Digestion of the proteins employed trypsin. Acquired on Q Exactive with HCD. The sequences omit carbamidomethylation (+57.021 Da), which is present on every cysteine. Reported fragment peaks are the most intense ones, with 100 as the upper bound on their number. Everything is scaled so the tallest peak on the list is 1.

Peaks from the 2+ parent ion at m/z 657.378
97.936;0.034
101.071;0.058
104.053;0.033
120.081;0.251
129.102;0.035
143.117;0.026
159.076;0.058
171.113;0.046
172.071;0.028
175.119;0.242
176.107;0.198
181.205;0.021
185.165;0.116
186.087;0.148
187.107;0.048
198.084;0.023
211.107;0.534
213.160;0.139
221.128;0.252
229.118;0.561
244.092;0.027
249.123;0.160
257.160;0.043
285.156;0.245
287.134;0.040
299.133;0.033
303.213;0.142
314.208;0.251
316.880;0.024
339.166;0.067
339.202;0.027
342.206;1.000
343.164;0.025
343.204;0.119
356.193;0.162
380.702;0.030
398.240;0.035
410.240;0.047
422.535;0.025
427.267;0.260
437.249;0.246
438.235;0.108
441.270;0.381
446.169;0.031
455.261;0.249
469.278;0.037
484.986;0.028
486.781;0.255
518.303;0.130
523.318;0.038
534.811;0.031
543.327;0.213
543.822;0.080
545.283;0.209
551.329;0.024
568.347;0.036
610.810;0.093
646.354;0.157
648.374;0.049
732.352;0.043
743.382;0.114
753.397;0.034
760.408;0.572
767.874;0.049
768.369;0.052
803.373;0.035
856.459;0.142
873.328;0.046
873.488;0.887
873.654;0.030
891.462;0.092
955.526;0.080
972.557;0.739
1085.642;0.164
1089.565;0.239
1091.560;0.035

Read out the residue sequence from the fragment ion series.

Converting the precursor at m/z 657.378 (2+) to neutral mass gives 1312.741 Da.

We read the y series from the C-terminus, starting from water plus a proton (19.018):
y1 175.119: +156.101 = R
y2 303.213: +128.094 = K
y4 518.303: +215.090 = possibly N + T, or Q + S
y5 646.354: +128.051 = Q
y6 760.408: +114.054 = N
y7 873.488: +113.080 = L/I
y8 972.557: +99.069 = V
y9 1085.642: +113.085 = L/I
From the last y ion to the intact peptide (MH+): 228.11 = possibly D + L/I, or E + V, or M + P

b ions, from the N-terminus, starting at a proton (1.007):
b2 229.118: +228.111 = possibly D + L/I, or E + V, or M + P
b3 342.206: +113.088 = L/I
b4 441.270: +99.064 = V

What the steps support is (228.111 Da)LVLNQ(215.090 Da)KR; they leave the rest open. L = Leu or Ile.

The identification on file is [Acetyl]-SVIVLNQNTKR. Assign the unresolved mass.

228.111 Da is [Acetyl]-SV, whose residues add up to 228.111.
215.090 Da is NT, whose residues add up to 215.091.
Its calculated mass is 1312.746 Da, and the precursor gives 1312.741.

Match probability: 99%
What each peak is: imm(Q) at 101.07, y(1) at 175.12, int. VI-CO at 185.17, b(2)-H2O at 211.11, int. VI at 213.16, b(2) at 229.12, y(2) at 303.21, a(3) at 314.21, b(3) at 342.21, int. LNQ at 356.19, y(6)(2+) at 380.70, y(7)(2+) at 437.25, b(4) at 441.27, int. VLNQ at 455.26, y(8)(2+) at 486.78, y(4) at 518.30, y(9)-NH3(2+) at 534.81, y(9)(2+) at 543.33, y(5) at 646.35, precursor-H2O(2+) at 648.37, y(6)-NH3 at 743.38, y(6) at 760.41, y(7)-NH3 at 856.46, y(7) at 873.49, y(8)-NH3 at 955.53, y(8) at 972.56, y(9) at 1085.64